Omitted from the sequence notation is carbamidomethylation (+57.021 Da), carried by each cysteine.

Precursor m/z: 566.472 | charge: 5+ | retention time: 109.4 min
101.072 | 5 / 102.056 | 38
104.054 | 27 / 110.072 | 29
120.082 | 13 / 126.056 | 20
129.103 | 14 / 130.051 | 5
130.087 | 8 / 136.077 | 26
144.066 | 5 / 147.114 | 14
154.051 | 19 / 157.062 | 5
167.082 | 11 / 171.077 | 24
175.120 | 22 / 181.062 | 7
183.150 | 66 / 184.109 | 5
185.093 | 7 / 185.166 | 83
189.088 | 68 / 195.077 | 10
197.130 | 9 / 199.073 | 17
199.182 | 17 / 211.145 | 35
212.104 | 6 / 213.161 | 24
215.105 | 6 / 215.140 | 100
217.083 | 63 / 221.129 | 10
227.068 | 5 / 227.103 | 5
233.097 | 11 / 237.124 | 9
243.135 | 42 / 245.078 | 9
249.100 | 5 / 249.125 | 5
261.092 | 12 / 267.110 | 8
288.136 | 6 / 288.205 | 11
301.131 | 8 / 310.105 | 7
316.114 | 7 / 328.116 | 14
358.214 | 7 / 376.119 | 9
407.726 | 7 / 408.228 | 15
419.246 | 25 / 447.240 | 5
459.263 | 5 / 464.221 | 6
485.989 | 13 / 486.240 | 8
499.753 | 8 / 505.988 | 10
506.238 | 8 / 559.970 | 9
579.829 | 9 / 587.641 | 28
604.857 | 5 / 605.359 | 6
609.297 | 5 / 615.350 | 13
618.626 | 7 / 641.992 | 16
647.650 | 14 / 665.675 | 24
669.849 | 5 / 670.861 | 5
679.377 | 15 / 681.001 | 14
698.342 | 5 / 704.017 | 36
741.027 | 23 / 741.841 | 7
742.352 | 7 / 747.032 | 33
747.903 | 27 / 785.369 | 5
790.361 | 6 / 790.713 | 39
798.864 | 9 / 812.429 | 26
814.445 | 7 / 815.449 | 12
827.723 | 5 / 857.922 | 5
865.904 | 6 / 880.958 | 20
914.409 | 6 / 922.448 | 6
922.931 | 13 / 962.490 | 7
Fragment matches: 101.072: immonium Q, 102.056: immonium E, 104.054: immonium M, 110.072: immonium H, 136.077: immonium Y, 175.120: y1, 215.140: a2, 243.135: b2, 316.114: int(EDA), 376.119: int(MED), 419.246: y3, 579.829: y9^2, 587.641: y14^3, 615.350: y10^2, 641.992: y15^3, 665.675: y16^3, 670.861: y11-17^2, 679.377: y11^2, 704.017: y17^3, 747.032: y18^3, 747.903: y12^2, 790.713: y19^3, 812.429: y13^2, 880.958: y14^2, 962.490: y15^2
Rank 1: LESEMEDAYHEHQANLLRQDLMR
Confidence: 0.99
PTMs: none | Calculated monoisotopic mass: 2827.3018 Da | Explained intensity: 40% | From protein: Splicing factor, proline- and glutamine-rich (SFPQ, P23246) | Species: Homo sapiens

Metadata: The sample was sourced from Homo sapiens. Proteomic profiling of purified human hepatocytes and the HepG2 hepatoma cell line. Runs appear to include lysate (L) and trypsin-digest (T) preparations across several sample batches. The sample: method: Q Exactive, LC-MS/MS. Cleaved with trypsin. The fragments were produced by HCD.